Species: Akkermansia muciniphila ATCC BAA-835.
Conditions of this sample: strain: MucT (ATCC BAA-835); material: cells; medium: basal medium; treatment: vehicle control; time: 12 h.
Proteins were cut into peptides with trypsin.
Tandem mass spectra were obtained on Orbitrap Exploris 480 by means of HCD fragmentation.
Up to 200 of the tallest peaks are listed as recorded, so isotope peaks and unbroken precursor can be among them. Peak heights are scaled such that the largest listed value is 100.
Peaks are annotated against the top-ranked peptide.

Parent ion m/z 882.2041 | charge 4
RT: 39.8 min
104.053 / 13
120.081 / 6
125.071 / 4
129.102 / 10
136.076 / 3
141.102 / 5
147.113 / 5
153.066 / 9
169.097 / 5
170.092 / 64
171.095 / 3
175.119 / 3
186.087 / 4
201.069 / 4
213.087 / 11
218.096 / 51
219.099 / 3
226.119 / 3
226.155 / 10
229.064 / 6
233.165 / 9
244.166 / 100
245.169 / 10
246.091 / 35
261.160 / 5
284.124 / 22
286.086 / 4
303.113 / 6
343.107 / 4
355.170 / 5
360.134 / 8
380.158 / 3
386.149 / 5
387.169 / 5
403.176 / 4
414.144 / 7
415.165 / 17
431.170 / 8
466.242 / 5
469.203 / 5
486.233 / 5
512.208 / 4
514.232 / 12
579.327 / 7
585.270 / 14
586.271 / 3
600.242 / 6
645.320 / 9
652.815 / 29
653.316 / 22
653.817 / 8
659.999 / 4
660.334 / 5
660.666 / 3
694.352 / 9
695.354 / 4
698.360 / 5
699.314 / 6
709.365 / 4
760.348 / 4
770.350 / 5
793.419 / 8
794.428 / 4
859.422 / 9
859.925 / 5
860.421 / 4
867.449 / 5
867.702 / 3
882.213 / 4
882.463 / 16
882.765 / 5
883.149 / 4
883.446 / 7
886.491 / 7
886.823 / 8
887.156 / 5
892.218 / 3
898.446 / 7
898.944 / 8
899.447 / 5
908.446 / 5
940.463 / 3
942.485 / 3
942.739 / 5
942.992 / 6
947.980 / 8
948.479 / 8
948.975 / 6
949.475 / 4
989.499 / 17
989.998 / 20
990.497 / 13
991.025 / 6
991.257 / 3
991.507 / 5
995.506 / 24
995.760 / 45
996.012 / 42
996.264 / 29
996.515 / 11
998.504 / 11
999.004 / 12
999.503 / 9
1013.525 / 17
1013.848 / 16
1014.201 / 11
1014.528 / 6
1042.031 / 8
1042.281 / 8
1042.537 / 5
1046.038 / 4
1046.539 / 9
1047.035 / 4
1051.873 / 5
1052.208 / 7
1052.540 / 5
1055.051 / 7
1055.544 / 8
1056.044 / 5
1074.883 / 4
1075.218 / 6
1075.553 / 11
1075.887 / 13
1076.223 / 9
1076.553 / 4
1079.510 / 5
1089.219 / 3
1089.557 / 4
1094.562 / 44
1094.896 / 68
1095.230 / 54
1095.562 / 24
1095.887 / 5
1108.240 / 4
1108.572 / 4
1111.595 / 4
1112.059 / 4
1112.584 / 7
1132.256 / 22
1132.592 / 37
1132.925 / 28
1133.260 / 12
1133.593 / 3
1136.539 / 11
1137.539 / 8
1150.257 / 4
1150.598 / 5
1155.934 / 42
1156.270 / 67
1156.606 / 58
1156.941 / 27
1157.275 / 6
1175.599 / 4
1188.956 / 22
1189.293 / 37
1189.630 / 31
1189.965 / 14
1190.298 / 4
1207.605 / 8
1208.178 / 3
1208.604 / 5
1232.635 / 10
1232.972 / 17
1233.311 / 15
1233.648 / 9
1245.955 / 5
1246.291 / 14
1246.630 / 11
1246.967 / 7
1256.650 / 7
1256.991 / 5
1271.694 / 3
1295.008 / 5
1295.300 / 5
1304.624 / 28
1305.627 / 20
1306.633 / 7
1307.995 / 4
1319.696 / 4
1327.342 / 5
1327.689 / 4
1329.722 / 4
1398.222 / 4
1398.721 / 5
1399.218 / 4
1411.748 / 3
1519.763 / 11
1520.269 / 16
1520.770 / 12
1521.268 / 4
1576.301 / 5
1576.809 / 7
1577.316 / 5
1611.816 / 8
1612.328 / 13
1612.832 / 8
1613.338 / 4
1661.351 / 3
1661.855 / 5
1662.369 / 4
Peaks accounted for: 175.119 (y1 +R) | 466.242 (y3 +YQ) | 579.327 (y4 +L) | 694.352 (y5 +D) | 793.419 (y6 +V) | 908.446 (y7 +D) | 1079.510 (y9 +GN) | 1136.539 (y10 +G) | 1304.624 (y12 +PA) | 652.815 (y12²⁺) | 709.365 (y13²⁺ +L) | 1089.219 (y30³⁺) | 261.160 (b2 +FI) | 898.446 (b16²⁺) | 947.980 (b17²⁺ +V) | 998.504 (b18²⁺ +T) | 1055.051 (b19²⁺ +I) | 1111.595 (b20²⁺ +L) | 989.499 (b18-H2O²⁺) | 1046.038 (b19-H2O²⁺) | 1046.539 (b19-NH3²⁺) | 233.165 (a2) | 120.081 (imm(F)) | 136.076 (imm(Y)) | 653.316 (y12²⁺ 13C) | 653.817 (y12²⁺ 13C2) | 695.354 (y5 13C) | 794.428 (y6 13C) | 898.944 (b16²⁺ 13C) | 899.447 (b16²⁺ 13C2) | 948.479 (b17²⁺ 13C) | 948.975 (b17²⁺ 13C2) | 949.475 (b17²⁺ 13C3) | 989.998 (b18-H2O²⁺ 13C) | 990.497 (b18-H2O²⁺ 13C2) | 999.004 (b18²⁺ 13C) | 999.503 (b18²⁺ 13C2) | 1047.035 (b19-NH3²⁺ 13C) | 1055.544 (b19²⁺ 13C) | 1056.044 (b19²⁺ 13C2) | 1089.557 (y30³⁺ 13C) | 1137.539 (y10 13C) | 1305.627 (y12 13C) | 1306.633 (y12 13C2)
Peptide: FICSNAGLRQKVEDYAVTILPAGGNDVDLYQR, probability 90%
Formula: C155H245N43O49S | Intensity explained: 17% | Bonds covered: 14 of 31 | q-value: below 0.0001 | Source protein: Type II and III secretion system protein (Amuc_1098, B2UR39) | Organism: Akkermansia muciniphila